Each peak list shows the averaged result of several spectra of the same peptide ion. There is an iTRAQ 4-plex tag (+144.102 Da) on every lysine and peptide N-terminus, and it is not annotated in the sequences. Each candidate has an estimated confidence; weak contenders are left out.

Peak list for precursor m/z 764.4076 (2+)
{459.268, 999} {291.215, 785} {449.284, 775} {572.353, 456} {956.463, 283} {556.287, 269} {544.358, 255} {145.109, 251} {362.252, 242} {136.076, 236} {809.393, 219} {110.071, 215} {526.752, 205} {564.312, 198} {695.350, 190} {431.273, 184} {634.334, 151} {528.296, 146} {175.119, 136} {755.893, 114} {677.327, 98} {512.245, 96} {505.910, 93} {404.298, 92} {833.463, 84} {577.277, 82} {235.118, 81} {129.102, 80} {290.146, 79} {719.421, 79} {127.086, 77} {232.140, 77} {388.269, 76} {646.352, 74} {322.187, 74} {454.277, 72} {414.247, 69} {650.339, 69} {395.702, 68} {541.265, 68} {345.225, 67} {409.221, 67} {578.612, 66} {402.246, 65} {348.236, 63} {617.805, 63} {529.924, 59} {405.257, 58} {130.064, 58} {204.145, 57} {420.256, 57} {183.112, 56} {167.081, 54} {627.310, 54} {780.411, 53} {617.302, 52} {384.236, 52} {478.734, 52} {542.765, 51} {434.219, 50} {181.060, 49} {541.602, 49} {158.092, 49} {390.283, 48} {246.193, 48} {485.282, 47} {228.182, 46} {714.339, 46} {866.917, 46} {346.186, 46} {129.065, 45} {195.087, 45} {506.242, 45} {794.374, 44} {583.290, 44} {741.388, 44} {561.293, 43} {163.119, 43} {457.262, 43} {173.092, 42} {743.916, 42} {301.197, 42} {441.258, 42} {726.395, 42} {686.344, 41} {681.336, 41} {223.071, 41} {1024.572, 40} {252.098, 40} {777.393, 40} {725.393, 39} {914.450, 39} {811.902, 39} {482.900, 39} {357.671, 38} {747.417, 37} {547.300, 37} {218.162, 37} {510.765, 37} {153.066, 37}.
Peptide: SLNIFNMDSAK
ID confidence: very strong
Alternative assignments: n/a
Modifications: only the fixed ones
Elemental formula: C61[13C]6H110N16[15N]2O20S
Calculated mass: 1526.8006 Da
Backbone bonds with an ion: 10 of 10
Residues the ladder does not order: none
Annotated peaks:
459.268 b3
291.215 y1
449.284 y3
572.353 b4
956.463 y7
544.358 a4
145.109 cleaved tag
362.252 y2
809.393 y6
564.312 y4
695.350 y5
431.273 a3
755.893 precursor-17^2
833.463 b6
719.421 b5
232.140 b1
345.225 b2
204.145 a1
478.734 y7^2
506.242 IFNM internal
583.290 y9-18^2
441.258 b3-18

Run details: Biological source: Plasmodium falciparum. Peptide fragmentation: HCD.